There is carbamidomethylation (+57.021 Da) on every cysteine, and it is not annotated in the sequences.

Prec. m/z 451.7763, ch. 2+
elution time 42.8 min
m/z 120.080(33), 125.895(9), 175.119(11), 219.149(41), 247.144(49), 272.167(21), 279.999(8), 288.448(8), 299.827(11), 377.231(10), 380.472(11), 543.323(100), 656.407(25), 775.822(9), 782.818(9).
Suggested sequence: VFIPSLAR
Confidence: highly likely
Also possible: nothing close
PTMs: none | Monoisotopic mass: 901.5385 Da | Precursor error: -0.5 ppm | Share of listed intensity explained: 79% | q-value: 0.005 | Protein's organism: Caenorhabditis elegans | Measured neutral mass: 901.538 Da | Stretches of unproven order: V1-F2, P4-A7
Fragment ions:
| m/z | ion |
|---|---|
| 175.119 | y1+ |
| 543.323 | y5+ |
| 272.167 | y5++ |
| 656.407 | y6+ |
| 247.144 | b2+ |
| 219.149 | a2+ |
| 120.080 | Imm-F |

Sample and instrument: Source species: Caenorhabditis elegans. The digestion used trypsin. Fragment spectra were generated by HCD and measured on Orbitrap Exploris 480.